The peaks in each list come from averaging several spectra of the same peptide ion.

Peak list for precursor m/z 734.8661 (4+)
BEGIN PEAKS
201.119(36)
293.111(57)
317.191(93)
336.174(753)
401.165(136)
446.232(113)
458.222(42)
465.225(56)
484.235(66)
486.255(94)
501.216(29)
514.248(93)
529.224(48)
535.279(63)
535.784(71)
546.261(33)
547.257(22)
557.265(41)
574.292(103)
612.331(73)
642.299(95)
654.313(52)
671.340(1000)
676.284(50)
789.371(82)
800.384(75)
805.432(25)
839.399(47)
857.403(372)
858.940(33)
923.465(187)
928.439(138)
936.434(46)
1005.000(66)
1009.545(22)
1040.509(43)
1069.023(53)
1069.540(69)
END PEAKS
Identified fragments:
internal LS 201.119
internal EY 293.111
y3+ 317.191
y6++ 336.174
b4+ 401.165
y4+ 446.232
internal PGLSE 484.235
a5+ 486.255
b5+ 514.248
y10++ 546.261
y5-NH3+ 557.265
y5+ 574.292
b6+ 642.299
y6+ 671.340
b7+ 789.371
y7+ 800.384
y8-H2O+ 839.399
y8+ 857.403
b16++ 858.940
b17++ 923.465
y9+ 928.439
b8+ 936.434
b18++ 1005.000
b19++ 1040.509
b20++ 1069.023
b20++ 13C 1069.540
Best match: IGDDIQFFAQVKPGLSEYAGEPQEAAR 99%
Molecular formula: C131H198N34O43 | Calculated mass: 2935.4352 Da | Matched intensity: 88%

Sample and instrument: The sample under study is from Zea mays. Fragmented by CID.